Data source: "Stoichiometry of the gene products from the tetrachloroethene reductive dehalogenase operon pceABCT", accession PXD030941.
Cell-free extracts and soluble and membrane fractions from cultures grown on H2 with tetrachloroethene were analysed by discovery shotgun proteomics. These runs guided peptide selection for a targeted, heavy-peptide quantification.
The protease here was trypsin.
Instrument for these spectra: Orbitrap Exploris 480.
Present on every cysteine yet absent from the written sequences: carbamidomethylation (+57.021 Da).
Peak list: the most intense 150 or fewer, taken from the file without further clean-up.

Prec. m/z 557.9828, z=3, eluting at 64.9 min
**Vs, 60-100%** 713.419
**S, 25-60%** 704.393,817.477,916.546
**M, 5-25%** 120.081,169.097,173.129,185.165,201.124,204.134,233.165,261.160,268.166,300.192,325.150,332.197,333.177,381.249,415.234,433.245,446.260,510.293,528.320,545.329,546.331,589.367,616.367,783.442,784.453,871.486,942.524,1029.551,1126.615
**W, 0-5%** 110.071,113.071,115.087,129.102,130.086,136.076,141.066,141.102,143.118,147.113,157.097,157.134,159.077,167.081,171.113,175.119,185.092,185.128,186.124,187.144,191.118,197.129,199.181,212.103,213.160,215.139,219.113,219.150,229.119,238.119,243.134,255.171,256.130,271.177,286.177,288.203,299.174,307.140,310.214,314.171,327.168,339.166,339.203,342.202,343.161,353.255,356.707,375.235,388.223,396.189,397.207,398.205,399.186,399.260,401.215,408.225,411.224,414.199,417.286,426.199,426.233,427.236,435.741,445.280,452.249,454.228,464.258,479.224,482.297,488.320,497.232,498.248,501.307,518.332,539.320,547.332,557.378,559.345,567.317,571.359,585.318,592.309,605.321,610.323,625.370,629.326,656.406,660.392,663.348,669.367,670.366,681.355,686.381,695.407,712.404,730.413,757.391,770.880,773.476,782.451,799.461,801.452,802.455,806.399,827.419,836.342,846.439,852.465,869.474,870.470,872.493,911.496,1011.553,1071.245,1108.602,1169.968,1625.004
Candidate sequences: {"IFALTPSASAPAVIEGK": "near certain"}
Mods: none
Elemental formula: C77H126N18O23
Precursor mass error: +1.3 ppm
Explained intensity: 56%
Backbone bonds with an ion: 15 of 16
Measured neutral mass: 1670.927 Da
Residues whose order the peaks leave open: I1-F2
Ions assigned:
ion	m/z
y(1)	147.113
y(2)	204.134
y(3)	333.177
y(4)	446.260
y(5)	545.329
y(6)	616.367
y(7)	713.419
y(8)	784.453
y(9)	871.486
y(10)	942.524
y(11)	1029.551
y(12)	1126.615
b(2)	261.160
b(3)	332.197
b(4)	445.280
b(7)	730.413
b(8)	801.452
y(1)-H2O	129.102
y(1)-NH3	130.086
y(2)-H2O	186.124
y(7)-H2O	695.407
y(11)-H2O	1011.553
y(12)-H2O	1108.602
y(13)-H2O(2+)	605.321
b(5)-H2O	528.320
b(6)-H2O	625.370
b(7)-H2O	712.404
b(8)-H2O	783.442
b(9)-H2O	870.470
a(2)	233.165
a(4)	417.286
SA-H2O internal	141.066
AP-CO internal	141.102
AV-CO internal	143.118
PS-CO internal	157.097
AL-CO internal	157.134
SA internal	159.077
PS-H2O internal	167.081
AP internal	169.097
AV internal	171.113
PS internal	185.092
AL internal	185.128
VI-CO internal	185.165
LT-CO internal	187.144
FA-CO internal	191.118
LT-H2O internal	197.129
VI internal	213.160
LT internal	215.139
FA internal	219.113
PSA-H2O internal	238.119
IE internal	243.134
PSA internal	256.130
PAV internal	268.166
ALT internal	286.177
ASAP internal	327.168
APAV internal	339.203
VIE internal	342.202
PSAS internal	343.161
PAVI internal	381.249
PSASA internal	414.199
FALT internal	433.245
PAVIE internal	510.293
PAVIEG internal	567.317
Imm-F	120.081
y(5)+i	546.331
y(5)+2i	547.332
b(8)+i	802.455
y(9)+i	872.493